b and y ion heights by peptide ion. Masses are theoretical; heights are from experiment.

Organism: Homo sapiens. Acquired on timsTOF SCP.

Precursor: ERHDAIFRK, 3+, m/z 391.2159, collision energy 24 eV
269.622 38 b4^2
286.151 39 b2
303.214 28 y2
305.141 37 b5^2
361.683 26 b6^2
375.219 49 y6^2
423.210 27 b3
450.282 100 y3
538.237 23 b4
563.366 20 y4
609.274 27 b5
634.404 31 y5
749.430 9 y6

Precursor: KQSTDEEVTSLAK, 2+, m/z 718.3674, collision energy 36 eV
257.161 39 b2
331.234 64 y3
344.193 46 b3
418.266 57 y4
519.314 67 y5
618.382 53 y6
689.310 73 b6
747.425 100 y7
818.353 58 b7
876.467 64 y8
917.421 88 b8
991.494 31 y9
1092.542 25 y10
1105.501 78 b10
1179.574 16 y11
1289.622 26 b12
1307.633 55 y12

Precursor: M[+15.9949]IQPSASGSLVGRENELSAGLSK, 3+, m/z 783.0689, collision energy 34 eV
261.127 92 b2
389.185 43 b3
486.238 55 b4
644.307 23 b6
980.011 100 y20^2
1044.040 57 y21^2
1101.047 79 b22^2

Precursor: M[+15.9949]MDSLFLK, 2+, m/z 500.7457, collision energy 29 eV
260.197 37 y2
279.083 42 b2
394.110 30 b3
407.265 100 y3
481.142 23 b4
520.349 39 y4
594.226 37 b5
607.381 41 y5
722.408 41 y6
853.449 28 y7
854.379 29 b7

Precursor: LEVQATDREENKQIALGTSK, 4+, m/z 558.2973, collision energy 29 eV
243.134 73 b2
392.214 35 y4
505.298 69 y5
576.335 100 y6
689.419 80 y7
817.478 62 y8

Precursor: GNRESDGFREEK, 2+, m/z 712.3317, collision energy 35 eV
457.215 78 b4
659.274 100 b6
765.389 51 y6
863.364 61 b8
1019.465 79 b9

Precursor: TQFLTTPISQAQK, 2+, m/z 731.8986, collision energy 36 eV
230.114 73 b2
275.171 92 y2
346.208 72 y3
377.182 85 b3
474.267 30 y4
490.266 61 b4
561.299 42 y5
591.314 67 b5
692.361 56 b6
771.436 99 y7
872.484 100 y8
973.531 31 y9
1086.615 35 y10
1233.684 18 y11

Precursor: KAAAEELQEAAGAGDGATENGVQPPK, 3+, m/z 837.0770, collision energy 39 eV
341.218 100 y3
342.214 36 b4
421.224 47 b8^2
469.277 25 y4
485.746 42 b9^2
521.264 60 b10^2
556.783 9 b11^2
585.293 49 b12^2
600.299 34 b6
620.812 29 b13^2
625.367 24 y6
713.383 25 b7
735.347 39 b16^2
739.410 16 y7
821.389 23 b18^2
841.441 13 b8
868.452 35 y8
942.932 37 b20^2
955.466 35 y20^2
969.500 18 y9
970.484 17 b9
971.443 31 b21^2
1020.977 22 b22^2
1041.521 39 b10
1097.559 25 y11
1112.558 16 b11
1212.585 27 y12

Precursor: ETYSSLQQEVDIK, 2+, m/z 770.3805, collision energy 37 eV
375.224 88 y3
394.161 60 b3
474.292 55 y4
481.193 58 b4
603.335 62 y5
681.309 100 b6
731.393 50 y6
809.368 67 b7
859.452 69 y7
972.536 61 y8
1059.568 14 y9
1066.469 6 b9
1146.600 18 y10

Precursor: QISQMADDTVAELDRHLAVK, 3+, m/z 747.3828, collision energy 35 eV
329.182 90 b3
362.235 20 y6^2
430.302 96 y4
457.241 53 b4
567.361 75 y5
588.281 52 b5
659.318 51 b6
733.902 77 y13^2
791.415 61 y14^2
826.934 93 y15^2
838.489 64 y7
892.454 64 y16^2
951.573 33 y8
999.999 100 y18^2
1056.541 65 y19^2

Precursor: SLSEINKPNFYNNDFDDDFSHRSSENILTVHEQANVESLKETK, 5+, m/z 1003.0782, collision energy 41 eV
417.198 76 b4
530.282 48 b5
644.325 49 b6
705.414 29 y6
756.886 100 y13^2
761.370 81 b13^2
834.457 27 y7
933.525 34 y8
1047.568 36 y9
1246.664 54 y11

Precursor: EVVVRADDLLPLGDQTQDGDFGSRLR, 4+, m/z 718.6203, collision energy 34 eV
328.187 65 b3
454.241 92 y8^2
499.269 64 b9^2
511.754 100 y9^2
575.784 73 y10^2
626.307 35 y11^2
690.337 88 y12^2
735.426 73 y6
769.420 38 b7
776.361 67 y14^2
832.903 65 y15^2
881.429 80 y16^2
884.447 51 b8
907.474 28 y8
937.971 64 y17^2
997.531 67 b9
1110.615 41 b10